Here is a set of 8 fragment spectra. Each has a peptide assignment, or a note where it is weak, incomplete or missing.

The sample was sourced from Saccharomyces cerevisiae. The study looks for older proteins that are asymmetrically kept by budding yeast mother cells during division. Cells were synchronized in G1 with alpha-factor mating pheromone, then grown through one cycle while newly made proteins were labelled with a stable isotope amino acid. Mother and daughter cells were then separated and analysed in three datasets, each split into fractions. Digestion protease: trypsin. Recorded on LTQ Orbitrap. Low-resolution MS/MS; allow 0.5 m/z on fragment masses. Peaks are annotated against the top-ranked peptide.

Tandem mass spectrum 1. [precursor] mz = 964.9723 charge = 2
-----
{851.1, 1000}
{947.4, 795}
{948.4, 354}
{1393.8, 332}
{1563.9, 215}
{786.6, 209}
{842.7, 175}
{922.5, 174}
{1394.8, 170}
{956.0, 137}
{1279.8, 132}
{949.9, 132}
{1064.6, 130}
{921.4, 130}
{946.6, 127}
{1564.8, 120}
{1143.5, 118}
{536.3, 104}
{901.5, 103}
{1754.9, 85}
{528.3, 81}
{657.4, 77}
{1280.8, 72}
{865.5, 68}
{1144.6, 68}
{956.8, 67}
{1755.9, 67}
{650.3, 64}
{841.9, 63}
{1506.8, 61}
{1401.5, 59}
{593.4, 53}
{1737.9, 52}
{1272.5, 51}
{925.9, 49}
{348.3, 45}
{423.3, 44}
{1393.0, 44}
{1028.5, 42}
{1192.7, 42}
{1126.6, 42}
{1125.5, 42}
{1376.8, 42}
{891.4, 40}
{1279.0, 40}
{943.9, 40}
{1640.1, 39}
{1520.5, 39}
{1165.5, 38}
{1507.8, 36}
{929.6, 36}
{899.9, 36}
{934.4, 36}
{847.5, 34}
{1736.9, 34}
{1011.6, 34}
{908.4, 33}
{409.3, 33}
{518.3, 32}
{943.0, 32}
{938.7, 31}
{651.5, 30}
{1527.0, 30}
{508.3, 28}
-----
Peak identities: none made
Candidate sequences: no confident match

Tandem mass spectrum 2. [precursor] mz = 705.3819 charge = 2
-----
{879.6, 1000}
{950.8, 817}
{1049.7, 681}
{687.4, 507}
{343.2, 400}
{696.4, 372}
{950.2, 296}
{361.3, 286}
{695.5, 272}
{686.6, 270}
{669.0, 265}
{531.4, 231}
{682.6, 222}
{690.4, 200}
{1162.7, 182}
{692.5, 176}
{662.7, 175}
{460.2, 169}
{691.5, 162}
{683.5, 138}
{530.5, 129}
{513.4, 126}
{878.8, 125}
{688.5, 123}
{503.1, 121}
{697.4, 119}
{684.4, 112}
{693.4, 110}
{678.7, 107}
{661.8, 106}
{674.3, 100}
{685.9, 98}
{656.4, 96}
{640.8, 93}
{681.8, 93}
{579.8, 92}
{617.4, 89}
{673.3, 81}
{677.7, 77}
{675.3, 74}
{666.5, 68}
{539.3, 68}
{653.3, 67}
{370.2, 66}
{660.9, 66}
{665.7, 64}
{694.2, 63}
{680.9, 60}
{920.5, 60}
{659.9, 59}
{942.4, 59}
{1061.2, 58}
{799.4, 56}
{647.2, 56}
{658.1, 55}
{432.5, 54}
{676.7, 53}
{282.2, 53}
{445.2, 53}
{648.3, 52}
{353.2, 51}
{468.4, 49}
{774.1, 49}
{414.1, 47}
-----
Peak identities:
  343.2 b3-H2O
  361.3 b3
  460.2 b4
  468.4 y4
  513.4 b5-H2O
  531.4 b5
  696.4 parent-H2O 2+
  879.6 y7
  942.4 b8
  950.8 y8
  1049.7 y9
  1162.7 y10
Candidate sequences:
  C(+57.02)SIVAPQWLTTK(+6.02): 0.75

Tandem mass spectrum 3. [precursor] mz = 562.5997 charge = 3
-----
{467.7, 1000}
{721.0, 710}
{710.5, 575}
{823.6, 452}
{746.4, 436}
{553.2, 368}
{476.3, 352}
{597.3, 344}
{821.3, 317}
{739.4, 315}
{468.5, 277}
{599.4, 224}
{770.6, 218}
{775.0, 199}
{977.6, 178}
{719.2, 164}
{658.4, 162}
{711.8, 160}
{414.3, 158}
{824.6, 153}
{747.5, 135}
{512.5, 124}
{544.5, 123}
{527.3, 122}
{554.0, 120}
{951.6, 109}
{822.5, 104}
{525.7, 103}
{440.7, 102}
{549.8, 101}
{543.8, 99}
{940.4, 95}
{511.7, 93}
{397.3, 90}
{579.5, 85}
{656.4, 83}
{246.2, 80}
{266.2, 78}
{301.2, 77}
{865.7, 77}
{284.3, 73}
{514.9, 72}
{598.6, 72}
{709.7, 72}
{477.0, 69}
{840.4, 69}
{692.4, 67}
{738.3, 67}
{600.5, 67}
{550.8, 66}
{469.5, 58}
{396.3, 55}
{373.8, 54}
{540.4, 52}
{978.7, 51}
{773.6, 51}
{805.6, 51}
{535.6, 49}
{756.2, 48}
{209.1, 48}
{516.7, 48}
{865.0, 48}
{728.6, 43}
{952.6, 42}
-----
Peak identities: none made
Candidate sequences: not identified

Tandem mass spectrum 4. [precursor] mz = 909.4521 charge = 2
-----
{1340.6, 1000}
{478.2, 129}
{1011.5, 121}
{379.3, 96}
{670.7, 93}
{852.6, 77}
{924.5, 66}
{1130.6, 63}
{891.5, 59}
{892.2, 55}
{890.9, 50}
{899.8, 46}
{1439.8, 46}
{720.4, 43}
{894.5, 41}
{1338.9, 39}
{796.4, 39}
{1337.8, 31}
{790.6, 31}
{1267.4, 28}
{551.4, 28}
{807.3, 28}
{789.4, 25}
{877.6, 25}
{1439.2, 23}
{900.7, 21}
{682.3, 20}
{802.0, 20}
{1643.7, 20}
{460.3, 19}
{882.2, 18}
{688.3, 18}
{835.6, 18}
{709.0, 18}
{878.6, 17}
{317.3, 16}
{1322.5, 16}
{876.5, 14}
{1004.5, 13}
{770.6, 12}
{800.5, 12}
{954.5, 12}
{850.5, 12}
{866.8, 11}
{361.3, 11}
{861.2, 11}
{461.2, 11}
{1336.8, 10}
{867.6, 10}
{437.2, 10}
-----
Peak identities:
  379.3 b3
  478.2 b4
  670.7 y12 2+
  720.4 y13 2+
  852.6 y15 2+
  1340.6 y12
  1439.8 y13
Candidate sequences:
  NTYVPILSGANMNFDR(+6.02): 0.90

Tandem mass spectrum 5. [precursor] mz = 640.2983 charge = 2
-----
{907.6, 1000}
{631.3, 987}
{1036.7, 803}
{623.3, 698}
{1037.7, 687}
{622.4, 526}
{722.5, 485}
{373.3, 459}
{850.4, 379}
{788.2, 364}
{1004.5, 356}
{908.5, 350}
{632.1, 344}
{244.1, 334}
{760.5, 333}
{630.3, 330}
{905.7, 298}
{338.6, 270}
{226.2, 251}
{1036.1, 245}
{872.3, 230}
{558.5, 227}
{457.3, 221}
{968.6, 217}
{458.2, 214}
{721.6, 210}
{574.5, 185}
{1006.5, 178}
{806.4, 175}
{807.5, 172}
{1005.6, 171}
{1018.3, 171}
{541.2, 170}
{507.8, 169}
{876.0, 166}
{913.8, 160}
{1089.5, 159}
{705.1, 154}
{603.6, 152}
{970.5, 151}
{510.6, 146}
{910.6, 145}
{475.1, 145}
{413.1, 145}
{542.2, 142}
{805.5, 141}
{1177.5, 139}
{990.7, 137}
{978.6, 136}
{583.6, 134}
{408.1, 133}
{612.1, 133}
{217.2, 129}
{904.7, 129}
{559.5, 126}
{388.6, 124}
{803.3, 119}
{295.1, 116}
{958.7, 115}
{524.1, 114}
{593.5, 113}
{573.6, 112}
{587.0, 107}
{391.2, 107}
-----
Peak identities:
  226.2 b2-H2O
  244.1 b2
  373.3 b3
  413.1 b4-NH3
  457.3 y3
  558.5 y4
  583.6 y9 2+
  631.3 parent-H2O 2+
  721.6 y5
  722.5 b6
  805.5 b7-H2O
  806.4 b7-NH3
  850.4 y6
  907.6 y7
  908.5 y7 13C
  1036.7 y8
Candidate sequences:
  NEEGEYTYLR(+6.02): 0.99

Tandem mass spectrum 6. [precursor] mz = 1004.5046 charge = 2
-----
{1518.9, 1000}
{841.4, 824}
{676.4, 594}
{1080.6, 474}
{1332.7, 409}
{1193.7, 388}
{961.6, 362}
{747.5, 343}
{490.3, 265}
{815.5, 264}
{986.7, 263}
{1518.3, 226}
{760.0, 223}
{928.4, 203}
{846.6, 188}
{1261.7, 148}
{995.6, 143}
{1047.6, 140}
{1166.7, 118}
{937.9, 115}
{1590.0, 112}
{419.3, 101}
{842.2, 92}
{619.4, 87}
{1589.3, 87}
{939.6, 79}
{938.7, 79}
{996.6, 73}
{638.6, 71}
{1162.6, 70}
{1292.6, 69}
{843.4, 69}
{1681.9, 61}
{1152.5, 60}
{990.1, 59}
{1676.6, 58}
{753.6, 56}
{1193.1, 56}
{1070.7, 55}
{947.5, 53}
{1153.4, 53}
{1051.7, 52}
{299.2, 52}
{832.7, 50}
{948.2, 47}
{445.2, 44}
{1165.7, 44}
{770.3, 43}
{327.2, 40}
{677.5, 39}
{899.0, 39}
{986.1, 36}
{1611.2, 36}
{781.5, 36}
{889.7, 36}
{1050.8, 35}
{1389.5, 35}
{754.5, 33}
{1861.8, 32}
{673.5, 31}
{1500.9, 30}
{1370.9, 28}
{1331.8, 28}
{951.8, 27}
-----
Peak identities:
  299.2 a2
  327.2 b2
  490.3 b3
  753.6 y8
  754.5 y8 13C
  760.0 y15 2+
  815.5 b6
  841.4 y16 2+
  928.4 b7
  995.6 parent-H2O 2+
  1080.6 y11
  1193.7 y12
  1500.9 y15-H2O
  1518.9 y15
  1681.9 y16
Candidate sequences:
  YYYPEVILDVAGEASNAK(+6.02): 0.70

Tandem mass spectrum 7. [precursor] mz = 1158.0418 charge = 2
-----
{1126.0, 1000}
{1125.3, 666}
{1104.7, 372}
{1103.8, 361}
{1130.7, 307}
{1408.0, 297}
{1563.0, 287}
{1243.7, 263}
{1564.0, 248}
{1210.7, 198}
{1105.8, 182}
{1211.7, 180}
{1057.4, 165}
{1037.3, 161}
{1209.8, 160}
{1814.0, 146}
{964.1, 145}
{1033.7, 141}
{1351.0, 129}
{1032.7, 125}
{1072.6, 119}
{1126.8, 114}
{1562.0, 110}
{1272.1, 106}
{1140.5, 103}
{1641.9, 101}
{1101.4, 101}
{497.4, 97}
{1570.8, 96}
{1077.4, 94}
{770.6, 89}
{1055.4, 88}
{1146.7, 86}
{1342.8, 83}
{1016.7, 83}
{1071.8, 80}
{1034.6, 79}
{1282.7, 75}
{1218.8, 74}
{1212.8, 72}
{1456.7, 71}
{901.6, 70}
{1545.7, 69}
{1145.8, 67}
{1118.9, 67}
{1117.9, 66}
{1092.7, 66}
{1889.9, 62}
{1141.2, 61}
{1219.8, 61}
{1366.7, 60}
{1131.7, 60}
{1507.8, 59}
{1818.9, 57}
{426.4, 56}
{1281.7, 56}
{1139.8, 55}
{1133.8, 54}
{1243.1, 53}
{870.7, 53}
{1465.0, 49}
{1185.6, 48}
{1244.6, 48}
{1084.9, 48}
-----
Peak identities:
  426.4 y3
  497.4 y4
  770.6 y6
  901.6 y7
  964.1 y17 2+
  1016.7 y8
  1055.4 b10-NH3
  1057.4 y18 2+
  1072.6 b10
  1092.7 y19 2+
  1130.7 y9
  1131.7 y9 13C
  1185.6 b11
  1243.7 y10
  1244.6 y10 13C
  1281.7 b12-H2O
  1282.7 b12-NH3
  1342.8 y11
  1456.7 y12
  1545.7 b14
  1570.8 y13
  1641.9 y14
  1814.0 y16
  1818.9 b16
  1889.9 b17
Candidate sequences:
  MAWIGDANNVINDMC(+57.02)IAC(+57.02)LK(+6.02): 0.99

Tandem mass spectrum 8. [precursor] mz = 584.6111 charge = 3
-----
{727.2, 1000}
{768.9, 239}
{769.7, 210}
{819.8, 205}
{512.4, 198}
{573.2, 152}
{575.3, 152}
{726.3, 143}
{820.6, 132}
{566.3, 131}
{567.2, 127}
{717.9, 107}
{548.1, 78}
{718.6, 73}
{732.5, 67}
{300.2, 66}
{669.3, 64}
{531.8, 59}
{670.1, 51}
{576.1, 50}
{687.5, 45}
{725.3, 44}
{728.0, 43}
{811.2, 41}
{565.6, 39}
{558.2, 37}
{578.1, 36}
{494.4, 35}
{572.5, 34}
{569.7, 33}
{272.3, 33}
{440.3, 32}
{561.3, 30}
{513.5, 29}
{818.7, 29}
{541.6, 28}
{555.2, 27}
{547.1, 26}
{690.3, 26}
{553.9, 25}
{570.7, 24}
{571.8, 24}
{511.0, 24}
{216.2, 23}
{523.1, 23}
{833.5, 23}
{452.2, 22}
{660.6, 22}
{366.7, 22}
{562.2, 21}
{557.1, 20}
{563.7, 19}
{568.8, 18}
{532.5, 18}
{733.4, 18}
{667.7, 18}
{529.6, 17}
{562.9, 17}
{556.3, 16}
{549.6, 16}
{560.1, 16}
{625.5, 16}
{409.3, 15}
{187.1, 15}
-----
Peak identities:
  272.3 a2
  300.2 b2
  575.3 b4
  690.3 b5
  717.9 y12-H2O 2+
  727.2 y12 2+
  732.5 y6
  733.4 y6 13C
  819.8 y13 2+
  833.5 y7
Candidate sequences:
  IWDC(+57.02)DTQTPMHTLK(+6.02): 0.99